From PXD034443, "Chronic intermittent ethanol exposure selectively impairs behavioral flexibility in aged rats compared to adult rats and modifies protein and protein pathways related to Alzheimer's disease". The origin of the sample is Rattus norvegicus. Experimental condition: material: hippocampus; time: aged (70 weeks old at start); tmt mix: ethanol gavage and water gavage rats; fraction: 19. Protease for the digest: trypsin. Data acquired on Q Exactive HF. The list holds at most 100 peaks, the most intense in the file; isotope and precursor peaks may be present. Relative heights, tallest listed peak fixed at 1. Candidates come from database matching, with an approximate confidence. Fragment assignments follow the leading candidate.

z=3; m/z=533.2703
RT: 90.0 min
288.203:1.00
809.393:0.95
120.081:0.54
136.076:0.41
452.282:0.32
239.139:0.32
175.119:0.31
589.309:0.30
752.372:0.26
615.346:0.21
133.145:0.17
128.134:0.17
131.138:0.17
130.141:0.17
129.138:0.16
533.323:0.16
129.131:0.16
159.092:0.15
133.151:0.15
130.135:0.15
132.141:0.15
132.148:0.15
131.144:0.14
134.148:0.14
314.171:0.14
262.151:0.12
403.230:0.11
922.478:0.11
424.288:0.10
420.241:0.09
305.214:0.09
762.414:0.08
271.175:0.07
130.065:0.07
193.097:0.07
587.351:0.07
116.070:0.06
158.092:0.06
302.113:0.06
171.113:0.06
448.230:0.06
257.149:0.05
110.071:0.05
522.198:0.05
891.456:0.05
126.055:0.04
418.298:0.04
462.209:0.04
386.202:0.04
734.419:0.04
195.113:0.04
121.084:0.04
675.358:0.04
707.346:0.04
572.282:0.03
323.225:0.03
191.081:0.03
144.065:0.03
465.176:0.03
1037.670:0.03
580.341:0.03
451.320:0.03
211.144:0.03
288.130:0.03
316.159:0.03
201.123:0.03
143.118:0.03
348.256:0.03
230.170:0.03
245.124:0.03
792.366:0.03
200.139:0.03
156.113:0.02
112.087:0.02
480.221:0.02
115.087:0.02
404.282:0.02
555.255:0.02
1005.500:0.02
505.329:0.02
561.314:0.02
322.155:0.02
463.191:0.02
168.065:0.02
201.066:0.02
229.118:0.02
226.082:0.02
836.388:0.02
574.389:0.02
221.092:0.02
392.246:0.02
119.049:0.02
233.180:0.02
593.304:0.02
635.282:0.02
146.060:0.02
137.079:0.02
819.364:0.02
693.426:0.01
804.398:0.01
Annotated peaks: 175.12 is y1; 262.15 is y2; 480.22 is y3; 593.30 is y4; 707.35 is y5; 836.39 is y6; 452.28 is b1; 615.35 is b2; 762.41 is b3; 891.46 is b4; 1005.50 is b5; 158.09 is y1-NH3; 245.12 is y2-NH3; 462.21 is y3-H2O; 463.19 is y3-NH3; 819.36 is y6-NH3; 424.29 is a1; 587.35 is a2; 734.42 is a3; 112.09 is imm R-NH3; 120.08 is imm F; 136.08 is imm Y; 159.09 is imm W; 305.21 is tag ion; 128.13 is tag reporter; 129.13 is tag reporter; 129.14 is tag reporter; 130.14 is tag reporter; 130.14 is tag reporter; 131.14 is tag reporter; 131.14 is tag reporter; 132.14 is tag reporter; 132.15 is tag reporter; 133.15 is tag reporter; 133.15 is tag reporter; 134.15 is tag reporter; 121.08 is imm F isotope; 137.08 is imm Y isotope
Possible identities:
  [TMTpro]-FYFENLW[Dioxidation]SR - high, 90%
PTMs: a TMTpro tag on the N-terminus and dioxidation on W7; Theoretical neutral mass: 1596.7897 Da; Mass error: -0.4 ppm; Matched intensity: 48%; From protein: Calcium/calmodulin-dependent protein kinase type II subunit alpha (Camk2a, P11275); Residues: 397-405; Order not shown by the fragments: none